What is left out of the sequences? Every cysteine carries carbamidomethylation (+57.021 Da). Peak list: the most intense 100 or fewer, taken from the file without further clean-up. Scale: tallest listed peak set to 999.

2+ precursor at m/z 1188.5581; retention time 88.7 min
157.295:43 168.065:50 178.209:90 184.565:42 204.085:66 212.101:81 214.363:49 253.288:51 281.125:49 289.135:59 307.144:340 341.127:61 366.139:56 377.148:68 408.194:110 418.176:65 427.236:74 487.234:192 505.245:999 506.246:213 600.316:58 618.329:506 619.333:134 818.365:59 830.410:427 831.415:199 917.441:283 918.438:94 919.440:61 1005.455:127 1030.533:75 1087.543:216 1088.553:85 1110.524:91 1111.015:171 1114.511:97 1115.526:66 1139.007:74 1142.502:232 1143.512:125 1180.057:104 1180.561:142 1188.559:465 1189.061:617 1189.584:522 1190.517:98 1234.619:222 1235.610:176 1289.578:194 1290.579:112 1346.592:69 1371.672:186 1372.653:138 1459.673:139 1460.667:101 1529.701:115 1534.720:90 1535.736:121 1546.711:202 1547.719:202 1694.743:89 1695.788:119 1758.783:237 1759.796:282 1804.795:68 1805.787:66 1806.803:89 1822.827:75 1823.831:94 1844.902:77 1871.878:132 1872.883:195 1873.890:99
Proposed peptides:
* VGPNSVQCYHFGLSPDLPTCK: 99%
Calculated monoisotopic mass: 2375.1038 Da; Precursor mass error: -0.9 ppm; Intensity explained: 81%; Bonds covered: 15 of 20; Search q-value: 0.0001; Protein match: Complement factor H (CFH, H9H3P6); Protein's organism: Macaca mulatta; Measured neutral mass: 2375.102 Da; Order taken from the database: P3-V6, P15-D16, C20-K21
Peak assignments:
y2 307.144
y3 408.194
y4 505.245
y5 618.329
y7 830.410
y8 917.441
y9 1030.533
y10 1087.543
y11 1234.619
y12 1371.672
y13 1534.720
y14 1694.743
y15 1822.827
y19^2 1110.524
y20^2 1139.007
b9 1005.455
b10 1142.502
b11 1289.578
b12 1346.592
b13 1459.673
b14 1546.711
b16 1758.783
b17 1871.878
y2-H2O 289.135
y4-H2O 487.234
y5-H2O 600.316
y15-H2O 1804.795
b14-NH3 1529.701
a10 1114.511
precursor-NH3^2 1180.057
precursor^2 1188.559
internal PN 212.101
y4 isotope 506.246
y5 isotope 619.333
y7 isotope 831.415
y8 isotope 918.438
y8 2nd isotope 919.440
y10 isotope 1088.553
b10 isotope 1143.512
precursor-NH3^2 isotope 1180.561
precursor^2 isotope 1189.061
b11 isotope 1290.579
b13 isotope 1460.667
y13 isotope 1535.736
b14 isotope 1547.719
b16 isotope 1759.796
y15-H2O isotope 1805.787
y15-H2O 2nd isotope 1806.803
y15 isotope 1823.831
b17 isotope 1872.883
b17 2nd isotope 1873.890

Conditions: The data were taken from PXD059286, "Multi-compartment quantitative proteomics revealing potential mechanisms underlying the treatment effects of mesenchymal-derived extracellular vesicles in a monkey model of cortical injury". The origin of the sample is Macaca mulatta. Recorded for this sample: material: depleted plasma; health: cortical injury of primary motor cortex; time: 14 days after injury (before second infusion). Proteins were digested with trypsin. Acquisition: HCD on Orbitrap Fusion Lumos.